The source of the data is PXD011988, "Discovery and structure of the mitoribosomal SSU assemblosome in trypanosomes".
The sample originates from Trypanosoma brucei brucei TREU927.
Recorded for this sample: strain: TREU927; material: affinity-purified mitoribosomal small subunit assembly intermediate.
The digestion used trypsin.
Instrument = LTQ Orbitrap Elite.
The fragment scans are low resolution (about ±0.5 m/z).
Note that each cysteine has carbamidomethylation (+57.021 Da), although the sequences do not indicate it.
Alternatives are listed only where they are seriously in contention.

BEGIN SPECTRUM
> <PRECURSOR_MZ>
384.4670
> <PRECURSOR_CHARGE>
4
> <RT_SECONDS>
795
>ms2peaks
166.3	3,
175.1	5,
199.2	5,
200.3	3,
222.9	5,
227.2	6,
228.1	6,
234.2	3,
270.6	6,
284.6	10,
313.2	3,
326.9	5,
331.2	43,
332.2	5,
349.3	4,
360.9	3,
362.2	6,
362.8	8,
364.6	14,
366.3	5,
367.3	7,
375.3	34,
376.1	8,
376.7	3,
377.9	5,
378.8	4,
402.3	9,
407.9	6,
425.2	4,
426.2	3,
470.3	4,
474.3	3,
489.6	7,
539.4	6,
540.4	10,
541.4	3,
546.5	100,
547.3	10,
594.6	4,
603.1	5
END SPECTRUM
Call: RQIRPYYNLPSK
Assignment confidence: highly likely
Calculated monoisotopic mass: 1533.8416 Da
Share of listed intensity explained: 47%
Bonds covered: 3 of 11
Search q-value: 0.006
Protein: Uncharacterized protein (Tb09.211.3000, Q38DK6)
Position in protein: 10-21
Protein's organism: Trypanosoma brucei
Observed mass: 1533.839 Da
Labelled peaks: y2 at 234.2 | y3 at 331.2 | b8+++ at 364.6 | b9+++ at 402.3 | y5-H2O at 540.4 | y5-H2O 13C at 541.4 | b8++ at 546.5